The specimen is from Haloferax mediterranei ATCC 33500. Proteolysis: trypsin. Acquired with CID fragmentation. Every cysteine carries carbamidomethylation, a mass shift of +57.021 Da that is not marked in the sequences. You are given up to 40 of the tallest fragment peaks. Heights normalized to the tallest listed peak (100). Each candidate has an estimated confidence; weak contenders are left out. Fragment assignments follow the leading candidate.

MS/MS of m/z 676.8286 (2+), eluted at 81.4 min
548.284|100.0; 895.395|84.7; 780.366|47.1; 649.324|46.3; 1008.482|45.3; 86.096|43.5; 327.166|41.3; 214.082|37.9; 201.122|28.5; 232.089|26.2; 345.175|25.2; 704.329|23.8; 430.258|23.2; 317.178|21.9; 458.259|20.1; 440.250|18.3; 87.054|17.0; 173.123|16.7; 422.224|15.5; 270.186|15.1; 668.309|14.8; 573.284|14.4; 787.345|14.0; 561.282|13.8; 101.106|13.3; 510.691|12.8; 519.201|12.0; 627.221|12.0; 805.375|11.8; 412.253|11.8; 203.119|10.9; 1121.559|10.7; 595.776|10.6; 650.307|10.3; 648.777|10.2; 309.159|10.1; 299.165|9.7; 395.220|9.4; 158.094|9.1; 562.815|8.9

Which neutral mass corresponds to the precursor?
1351.643 Da = 2 × (m/z − 1.00728).

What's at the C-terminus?
The residue is arginine (R).

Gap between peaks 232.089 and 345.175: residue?
Measured gap 113.086 versus residue mass 113.084: a match to leucine or isoleucine (L/I).

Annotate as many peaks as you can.
y4 at 548.28, y5 at 649.32, y6 at 780.37, y7 at 895.40, y8 at 1008.48, y9 at 1121.56, y9^2 at 561.28, b3 at 232.09, b4 at 345.18, b5 at 458.26, b6 at 573.28, b7 at 704.33, b8 at 805.38, y1-NH3 at 158.09, b3-H2O at 214.08, b4-H2O at 327.17, b5-H2O at 440.25, a4 at 317.18, precursor-NH3^2 at 668.31, internal SL at 201.12, Imm-L/I at 86.10

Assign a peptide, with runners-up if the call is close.
GSSLLDMTPFER, probability 0.99

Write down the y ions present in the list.
y4, y5, y6, y7, y8 and y9.